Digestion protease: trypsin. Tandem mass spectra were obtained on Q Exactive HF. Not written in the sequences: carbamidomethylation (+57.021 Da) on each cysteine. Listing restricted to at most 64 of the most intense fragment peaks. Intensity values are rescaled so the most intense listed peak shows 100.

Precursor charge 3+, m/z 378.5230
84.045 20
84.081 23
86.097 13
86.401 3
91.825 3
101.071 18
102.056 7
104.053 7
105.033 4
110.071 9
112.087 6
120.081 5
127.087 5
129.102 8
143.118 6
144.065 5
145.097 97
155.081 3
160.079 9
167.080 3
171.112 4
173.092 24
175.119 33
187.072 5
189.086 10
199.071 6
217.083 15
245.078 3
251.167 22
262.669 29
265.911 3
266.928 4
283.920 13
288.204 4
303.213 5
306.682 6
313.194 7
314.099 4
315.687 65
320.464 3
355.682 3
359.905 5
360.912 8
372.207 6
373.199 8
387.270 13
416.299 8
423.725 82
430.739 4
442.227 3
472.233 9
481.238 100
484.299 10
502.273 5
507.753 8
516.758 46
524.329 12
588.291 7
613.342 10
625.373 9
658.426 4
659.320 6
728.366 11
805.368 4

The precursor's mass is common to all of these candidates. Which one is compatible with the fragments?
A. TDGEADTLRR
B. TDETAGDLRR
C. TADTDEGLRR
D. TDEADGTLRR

TADTDEGLRR, candidate C. Totals of matched b and y ions: 4 for A, 3 for B, 8 for C and 3 for D.

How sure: high
Assigned peaks: immonium E-H2O = 84.05, immonium L/I = 86.10, immonium E = 102.06, immonium R-NH3 = 112.09, internal-GL-CO = 143.12, a2 = 145.10, b2-H2O = 155.08, internal-GL = 171.11, b2 = 173.09, y1 = 175.12, internal-AD = 187.07, internal-DT-CO = 189.09, internal-DT-H2O = 199.07, internal-DT = 217.08, internal-DE = 245.08, y4 2+ = 251.17, y5-H2O 2+ = 306.68, y5 2+ = 315.69, y6 2+ = 373.20, y7 2+ = 423.73, y8-H2O 2+ = 472.23, y8 2+ = 481.24, y4-NH3 = 484.30, y9-H2O 2+ = 507.75, y9 2+ = 516.76, y5-NH3 = 613.34, y6-NH3 = 728.37